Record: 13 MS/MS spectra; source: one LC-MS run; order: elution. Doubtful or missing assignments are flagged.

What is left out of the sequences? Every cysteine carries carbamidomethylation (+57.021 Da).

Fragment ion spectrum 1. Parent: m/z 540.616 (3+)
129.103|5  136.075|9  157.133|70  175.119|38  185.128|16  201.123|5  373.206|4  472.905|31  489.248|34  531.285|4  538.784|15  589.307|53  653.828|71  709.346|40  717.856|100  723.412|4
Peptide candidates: {"ALQETVAFRDQQGR picked at isotope +1": "90%"}
Cleavages seen: 6 of 13
Fragment annotation:
a2 157.13
y1 175.12
b2 185.13
internal TV 201.12
y8(2+) 489.25
y9(2+) 538.78
y10(2+) 589.31
y11(2+) 653.83
y12-NH3(2+) 709.35
y12(2+) 717.86

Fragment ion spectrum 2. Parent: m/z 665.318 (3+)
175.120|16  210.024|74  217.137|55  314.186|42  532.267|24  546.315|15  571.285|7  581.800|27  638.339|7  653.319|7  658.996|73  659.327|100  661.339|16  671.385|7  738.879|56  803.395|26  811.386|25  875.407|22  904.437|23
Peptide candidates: {"MIQTQSMLDVADN(+0.98)SGARR": "85%"}
Cleavages seen: 6 of 17
Fragment annotation:
y1 175.12
a2 217.14
y5 546.32
y12(2+) 653.32
prec-H2O(3+) 659.33
y6 661.34
y15(2+) 811.39
y16(2+) 875.41

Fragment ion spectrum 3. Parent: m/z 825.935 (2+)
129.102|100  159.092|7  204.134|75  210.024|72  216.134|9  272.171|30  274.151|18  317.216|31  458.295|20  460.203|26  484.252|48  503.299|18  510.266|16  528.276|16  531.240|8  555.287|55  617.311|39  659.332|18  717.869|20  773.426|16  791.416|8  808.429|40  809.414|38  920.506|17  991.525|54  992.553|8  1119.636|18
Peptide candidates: {"SKEDAKAFAAQWLGK picked at isotope +1": "99%"}
Cleavages seen: 10 of 14
Fragment annotation:
y1-H2O 129.10
W immonium 159.09
y2 204.13
b2 216.13
y3 317.22
b4 460.20
y4 503.30
b10(2+) 510.27
b5 531.24
b6 659.33
y13(2+) 717.87
y7 773.43
y8 920.51
y9 991.53
y10 1119.64

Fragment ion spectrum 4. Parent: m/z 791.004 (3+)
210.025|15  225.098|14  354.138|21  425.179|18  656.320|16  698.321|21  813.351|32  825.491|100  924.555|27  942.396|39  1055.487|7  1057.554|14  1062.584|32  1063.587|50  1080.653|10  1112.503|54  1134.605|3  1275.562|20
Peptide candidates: {"HSGYGKDMSMYGLEDYTCVR picked at isotope +2": "90%"}
Cleavages seen: 7 of 19
Fragment annotation:
b2 225.10
y5 698.32
y6 813.35
y7 942.40
y8 1055.49
y9 1112.50
y10 1275.56

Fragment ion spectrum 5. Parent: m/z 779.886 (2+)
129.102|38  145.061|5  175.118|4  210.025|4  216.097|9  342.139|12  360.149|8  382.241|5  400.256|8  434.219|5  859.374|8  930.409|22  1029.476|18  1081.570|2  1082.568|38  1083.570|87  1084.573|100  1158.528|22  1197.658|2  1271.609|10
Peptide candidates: {"GTKLEVAYFDQMR picked at isotope +1": "90%"}
Cleavages seen: 7 of 12
Fragment annotation:
y1 175.12
b4-H2O 382.24
b4 400.26
y3 434.22
y6 859.37
y7 930.41
y8 1029.48
y9 1158.53
y10 1271.61

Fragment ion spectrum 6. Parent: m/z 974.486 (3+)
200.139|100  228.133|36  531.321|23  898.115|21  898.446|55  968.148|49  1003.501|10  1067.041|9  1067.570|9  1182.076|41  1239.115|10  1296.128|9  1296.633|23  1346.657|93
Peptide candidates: {"NITDIDDKIINRANENGETFDALTAR picked at isotope +2": "45%", "NITDIDDKIINRANENGESFEALTAR picked at isotope +2": "15%"}
Fragment annotation, taking the likeliest candidate:
a2 200.14
b2 228.13
y5 531.32
y19(2+) 1067.04
y21(2+) 1182.08
y23(2+) 1296.13
y23(2+)+i 1296.63
y24(2+) 1346.66

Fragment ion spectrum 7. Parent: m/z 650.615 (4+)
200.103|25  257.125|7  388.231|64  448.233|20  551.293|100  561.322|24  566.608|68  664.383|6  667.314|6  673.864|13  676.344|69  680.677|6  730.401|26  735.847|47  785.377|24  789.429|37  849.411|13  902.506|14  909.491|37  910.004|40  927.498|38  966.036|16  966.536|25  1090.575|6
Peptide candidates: {"AGAVNAALLSASILGAKYPQYHAALK picked at isotope +1": "90%"}
Cleavages seen: 7 of 25
Fragment annotation:
b3 200.10
internal NAA 257.13
y12(2+) 673.86
y13(2+) 730.40
y17(2+) 909.49
y8 927.50
y18(2+) 966.04
y18(2+)+i 966.54
y9 1090.58

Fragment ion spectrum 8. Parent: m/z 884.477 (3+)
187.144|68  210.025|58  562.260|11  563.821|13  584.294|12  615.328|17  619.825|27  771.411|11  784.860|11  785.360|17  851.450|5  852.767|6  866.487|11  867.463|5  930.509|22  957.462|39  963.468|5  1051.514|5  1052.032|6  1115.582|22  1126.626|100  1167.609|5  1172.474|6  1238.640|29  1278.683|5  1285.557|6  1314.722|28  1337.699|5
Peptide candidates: {"GLITDRN(+0.98)GEPLAVSTPVTTLWANPK": "80%"}
Fragment annotation:
y10(2+) 563.82
b11(2+) 584.29
y5 615.33
b12(2+) 619.83
b7 771.41
y8 930.51
b9 957.46
y10 1126.63
b11 1167.61
b12 1238.64
y12 1314.72
b13 1337.70

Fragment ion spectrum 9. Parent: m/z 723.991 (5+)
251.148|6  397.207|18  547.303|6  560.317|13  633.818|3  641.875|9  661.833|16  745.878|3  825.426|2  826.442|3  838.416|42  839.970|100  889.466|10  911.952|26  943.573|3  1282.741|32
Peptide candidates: {"HLGTVGGRFDPQGPAGQFIPGLEPLEGEIVIEKR picked at isotope +2": "90%"}
Cleavages seen: 9 of 33
Fragment annotation:
b2 251.15
internal PGLE 397.21
b6-H2O 547.30
y15(3+) 560.32
y11(2+) 641.88
b13(2+) 661.83
b15(2+) 745.88
y23(3+) 826.44
b17(2+) 838.42
y15(2+) 839.97
b18(2+) 911.95
y8 943.57
y11 1282.74

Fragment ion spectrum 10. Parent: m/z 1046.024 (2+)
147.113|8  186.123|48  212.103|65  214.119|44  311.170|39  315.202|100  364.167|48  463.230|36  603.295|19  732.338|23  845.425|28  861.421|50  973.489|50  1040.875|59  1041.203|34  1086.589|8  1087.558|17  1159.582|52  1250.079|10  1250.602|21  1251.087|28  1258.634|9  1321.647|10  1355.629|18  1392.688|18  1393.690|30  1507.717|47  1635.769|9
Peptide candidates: {"NVLQQN(+0.98)ADFTLIEGAGGWR picked at isotope +1": "90%"}
Cleavages seen: 8 of 18
Fragment annotation:
a2 186.12
b2 214.12
y6 603.30
y7 732.34
y8 845.43
y12 1321.65
y13 1392.69
y13+i 1393.69
y14 1507.72
y15 1635.77

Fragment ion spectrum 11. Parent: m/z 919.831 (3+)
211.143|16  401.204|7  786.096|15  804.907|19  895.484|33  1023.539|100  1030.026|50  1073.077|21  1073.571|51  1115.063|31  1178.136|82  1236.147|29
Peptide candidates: {"ATIDPLVGAQPFQGRELAFQLGLEGK picked at isotope +2": "60%"}
Fragment annotation:
internal PL 211.14
b4 401.20
y16(2+) 895.48
y19(2+) 1023.54
y20(2+) 1073.08
y20(2+)+i 1073.57
y22(2+) 1178.14

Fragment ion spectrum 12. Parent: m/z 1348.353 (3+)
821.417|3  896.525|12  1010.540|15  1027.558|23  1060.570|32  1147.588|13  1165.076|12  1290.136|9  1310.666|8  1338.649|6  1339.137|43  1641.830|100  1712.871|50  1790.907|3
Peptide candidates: {"QGDQIKLIMPGNITFATDSANIAPSFYSPLNNLAGSFK picked at isotope +2": "55%"}
Fragment annotation:
y15(2+) 821.42
b8 896.53
b9-NH3 1010.54
b9 1027.56
y10 1060.57
b22(2+) 1165.08
y12 1310.67
y15 1641.83
y16 1712.87

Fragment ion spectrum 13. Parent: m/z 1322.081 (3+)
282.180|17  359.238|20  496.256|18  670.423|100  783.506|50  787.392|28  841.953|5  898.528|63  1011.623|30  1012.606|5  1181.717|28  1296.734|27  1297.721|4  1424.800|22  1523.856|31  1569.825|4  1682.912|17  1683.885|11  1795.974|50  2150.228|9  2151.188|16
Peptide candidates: {"LAPFGATEPGISSVELLLPLAM(+15.99)TLVQDGLLDLPTLLAR picked at isotope +3": "90%"}
Cleavages seen: 14 of 37
Fragment annotation:
b3 282.18
y3 359.24
y6 670.42
y7 783.51
b8 787.39
y8 898.53
y9 1011.62
y11 1181.72
y12 1296.73
y13 1424.80
y14 1523.86
b16 1569.83
b17 1682.91
b18 1795.97

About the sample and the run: Taxonomy: Pseudomonas putida KT2440. Enzyme: trypsin. The spectra were recorded on LTQ Orbitrap XL.